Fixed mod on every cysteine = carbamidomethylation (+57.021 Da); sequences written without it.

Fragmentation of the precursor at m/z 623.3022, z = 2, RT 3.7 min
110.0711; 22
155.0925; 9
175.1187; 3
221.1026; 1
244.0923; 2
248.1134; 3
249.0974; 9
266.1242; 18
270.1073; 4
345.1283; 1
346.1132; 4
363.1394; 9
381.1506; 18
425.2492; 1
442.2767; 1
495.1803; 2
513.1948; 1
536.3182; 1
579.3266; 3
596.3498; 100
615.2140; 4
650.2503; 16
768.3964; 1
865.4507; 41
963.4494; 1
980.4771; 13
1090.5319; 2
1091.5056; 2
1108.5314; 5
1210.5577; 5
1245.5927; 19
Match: HQDPGDPGPGIR
Reliability: near certain, 99%
Mods: none; Chemical formula: C52H80N18O18; Matched intensity: 91%; Cleavages seen: 7 of 11; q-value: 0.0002; Observed mass: 1244.590 Da
Peak assignments:
110.0711; 22 [immonium H]
155.0925; 9 [?]
175.1187; 3 [y1+]
221.1026; 1 [?]
244.0923; 2 [int QD]
248.1134; 3 [b2-H2O+]
249.0974; 9 [b2-NH3+]
266.1242; 18 [b2+]
270.1073; 4 [int DPG]
345.1283; 1 [?]
346.1132; 4 [?]
363.1394; 9 [b3-H2O+]
381.1506; 18 [b3+]
425.2492; 1 [y4-NH3+]
442.2767; 1 [y4+]
495.1803; 2 [?]
513.1948; 1 [?]
536.3182; 1 [?]
579.3266; 3 [y6-NH3+]
596.3498; 100 [y6+]
615.2140; 4 [?]
650.2503; 16 [b6+]
768.3964; 1 [y8+]
865.4507; 41 [y9+]
963.4494; 1 [y10-NH3+]
980.4771; 13 [y10+]
1090.5319; 2 [y11-H2O+]
1091.5056; 2 [y11-NH3+]
1108.5314; 5 [y11+]
1210.5577; 5 [?]
1245.5927; 19 [prec+]

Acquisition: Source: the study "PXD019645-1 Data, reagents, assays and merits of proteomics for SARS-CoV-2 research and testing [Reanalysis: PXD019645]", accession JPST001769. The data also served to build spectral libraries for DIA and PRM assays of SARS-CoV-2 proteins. The digesting enzyme was trypsin. Instrument | Orbitrap Fusion Lumos.